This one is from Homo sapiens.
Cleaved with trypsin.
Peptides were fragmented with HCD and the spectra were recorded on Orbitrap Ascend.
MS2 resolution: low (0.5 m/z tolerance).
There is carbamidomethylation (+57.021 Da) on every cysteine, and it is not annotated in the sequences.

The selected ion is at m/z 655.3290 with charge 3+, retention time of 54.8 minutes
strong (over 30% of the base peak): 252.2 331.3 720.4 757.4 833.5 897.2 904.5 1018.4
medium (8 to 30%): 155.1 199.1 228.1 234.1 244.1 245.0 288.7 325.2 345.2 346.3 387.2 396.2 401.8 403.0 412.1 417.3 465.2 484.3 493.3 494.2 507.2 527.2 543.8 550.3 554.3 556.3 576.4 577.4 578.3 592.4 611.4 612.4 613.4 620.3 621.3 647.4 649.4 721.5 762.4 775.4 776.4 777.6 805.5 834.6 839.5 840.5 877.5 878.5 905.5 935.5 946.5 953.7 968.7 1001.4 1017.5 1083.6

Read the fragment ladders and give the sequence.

Precursor m/z 655.3290, charge 3+, neutral mass 1962.965 Da.

With water plus a proton (19.018) as the starting point, the y ladder from the C-terminus reads:
y? 155.1: +136.1 = an unread stretch
y? 252.2: +97.1 = P
y? 412.1: +159.9 = C(+57.02)
y? 527.2: +115.1 = D
y? 757.4: +230.2 = maybe D + D, or E + T, or M + V; order not shown
y? 904.5: +147.1 = F
y? 1018.4: +113.9 = N
Going from the last y ion to the whole peptide (MH+): 945.6 = an unread stretch

With a proton (1.007) as the starting point, the b ladder from the N-terminus reads:
b2 228.1: +227.1 = maybe A + R, or K/Q + V, or L/I + N; order not shown
b? 507.2: +279.1 = an unread stretch
b? 578.3: +71.1 = A
b? 649.4: +71.1 = A
b? 720.4: +71.0 = A
b? 946.5: +226.1 = maybe E + P, or L/I + L/I; order not shown

That gives [gap 227.1][gap 279.1]AAA[gap 226.1]NF[gap 230.2]DCP[gap 136.1]; these steps do not settle the rest.

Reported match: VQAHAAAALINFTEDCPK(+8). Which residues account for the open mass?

227.1 = VQ (calculated 227.127)
279.1 = AHA (calculated 279.133)
226.1 = LI (calculated 226.168)
230.2 = TE (calculated 230.090)
136.1 = K(+8) (calculated 136.109)
Calculated mass 1962.971 Da; observed 1962.965 Da.

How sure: 0.99
Peak identities:
y1 +K(+8) 155.1
y2 +P 252.2
y3 +C 412.1
y4 +D 527.2
y6 +TE 757.4
y7 +F 904.5
y8 +N 1018.4
b2 +VQ 228.1
b5 +AHA 507.2
b6 +A 578.3
b7 +A 649.4
b7^2 325.2
b8 +A 720.4
b9^2 +L 417.3
b10 +I 946.5
y8-17 1001.4
b9 or y15^2 833.5
b8 M+1 721.5